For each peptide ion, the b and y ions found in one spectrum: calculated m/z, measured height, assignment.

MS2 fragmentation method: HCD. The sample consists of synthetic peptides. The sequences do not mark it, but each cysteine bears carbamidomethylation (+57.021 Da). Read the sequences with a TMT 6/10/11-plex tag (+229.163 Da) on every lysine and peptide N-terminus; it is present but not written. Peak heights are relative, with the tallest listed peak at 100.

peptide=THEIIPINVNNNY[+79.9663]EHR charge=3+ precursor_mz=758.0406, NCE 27
- 175.1190;11 [y1]
- 299.1633;13 [b3++]
- 312.1779;5 [y2]
- 355.7054;51 [b4++]
- 412.2474;39 [b5++]
- 441.2205;3 [y3]
- 456.6716;4 [y6++]
- 460.7738;24 [b6++]
- 468.2768;4 [b2]
- 513.6931;14 [y7++]
- 517.3158;10 [b7++]
- 563.2273;7 [y8++]
- 574.3373;24 [b8++]
- 597.3194;15 [b3]
- 620.2488;17 [y9++]
- 623.8715;20 [b9++]
- 680.8929;5 [b10++]
- 684.2501;8 [y4]
- 710.4034;28 [b4]
- 725.3172;89 [y11++]
- 737.9144;4 [b11++]
- 781.8592;9 [y12++]
- 798.2930;9 [y5]
- 823.4875;100 [b5]
- 912.3360;13 [y6]
- 1026.3789;27 [y7]
- 1033.6244;9 [b7]
- 1125.4473;10 [y8]
- 1147.6672;6 [b8]
- 1239.4902;16 [y9]
- 1449.6271;15 [y11]

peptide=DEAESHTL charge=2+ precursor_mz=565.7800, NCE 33
- 132.1019;2 [y1]
- 233.1496;16 [y2]
- 345.1971;6 [b1]
- 370.2085;8 [y3]
- 449.7088;70 [b6++]
- 457.2405;7 [y4]
- 474.2397;6 [b2]
- 500.2327;100 [b7++]
- 545.2769;7 [b3]
- 657.3203;1 [y6]
- 674.3195;44 [b4]
- 761.3515;81 [b5]
- 786.3629;1 [y7]
- 898.4104;10 [b6]

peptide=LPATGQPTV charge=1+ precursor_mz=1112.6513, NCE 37
- 219.1339;8 [y2]
- 316.1867;23 [y3]
- 343.2543;100 [b1]
- 440.3070;11 [b2]
- 511.3441;18 [b3]
- 612.3918;12 [b4]
- 669.4133;16 [b5]
- 770.4043;5 [y8]
- 797.4719;16 [b6]